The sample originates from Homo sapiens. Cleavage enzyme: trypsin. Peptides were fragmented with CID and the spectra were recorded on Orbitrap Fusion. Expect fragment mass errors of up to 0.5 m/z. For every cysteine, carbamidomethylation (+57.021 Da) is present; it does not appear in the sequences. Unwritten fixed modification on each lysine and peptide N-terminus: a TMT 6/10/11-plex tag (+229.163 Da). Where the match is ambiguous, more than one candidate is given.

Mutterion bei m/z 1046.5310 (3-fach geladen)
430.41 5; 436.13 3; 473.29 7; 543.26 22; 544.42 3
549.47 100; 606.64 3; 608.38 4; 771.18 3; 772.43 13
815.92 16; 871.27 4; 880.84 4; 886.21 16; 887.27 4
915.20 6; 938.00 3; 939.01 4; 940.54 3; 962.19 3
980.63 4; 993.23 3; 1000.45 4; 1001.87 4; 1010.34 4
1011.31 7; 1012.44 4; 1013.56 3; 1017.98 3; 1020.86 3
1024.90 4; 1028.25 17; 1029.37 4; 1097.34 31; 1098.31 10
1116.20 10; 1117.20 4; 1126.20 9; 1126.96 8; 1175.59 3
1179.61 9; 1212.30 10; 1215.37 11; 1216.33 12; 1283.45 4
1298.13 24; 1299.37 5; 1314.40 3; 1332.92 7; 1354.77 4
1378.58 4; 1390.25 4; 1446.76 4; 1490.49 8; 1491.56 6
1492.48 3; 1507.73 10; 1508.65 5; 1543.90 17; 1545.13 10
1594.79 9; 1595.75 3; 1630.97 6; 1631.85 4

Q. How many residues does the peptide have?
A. 23 residues in total.

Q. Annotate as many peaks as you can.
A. y2 +PK 473.29; y5 2+ +EIR 436.13; y6 +E 1000.45; y7 +P 1097.34; y7 2+ 549.47; y8 +D 1212.30; y9 +A 1283.45; y10 +Y 1446.76; y11 +P 1543.90; y11 2+ 772.43; y12 2+ +S 815.92; y15 2+ +VYE 1011.31; y17 2+ +TE 1126.20; y20 2+ +PMD 1298.13; y21 2+ +L 1354.77; y22 2+ +A 1390.25; b3 +EAL 543.26; b5 +PM 771.18; b6 +D 886.21; b8 +TE 1116.20; b9 +V 1215.37; b10 +Y 1378.58; b11 +E 1507.73; b12 +S 1594.79; b16 2+ 1020.86; b21 2+ 1332.92; b3 M+1 544.42; b6 M+1 887.27; y7 M+1 1098.31; b8 M+1 1117.20; b11 M+1 1508.65; b12 M+1 1595.75

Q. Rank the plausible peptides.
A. EALPMDTEVYESPYADPEEIRPK
P(correct): 0.99

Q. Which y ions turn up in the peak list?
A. y2, y5, y6, y7, y8, y9, y10, y11, y12, y15, y17, y20, y21 and y22.

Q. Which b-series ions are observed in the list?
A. b3, b5, b6, b8, b9, b10, b11, b12, b16 and b21.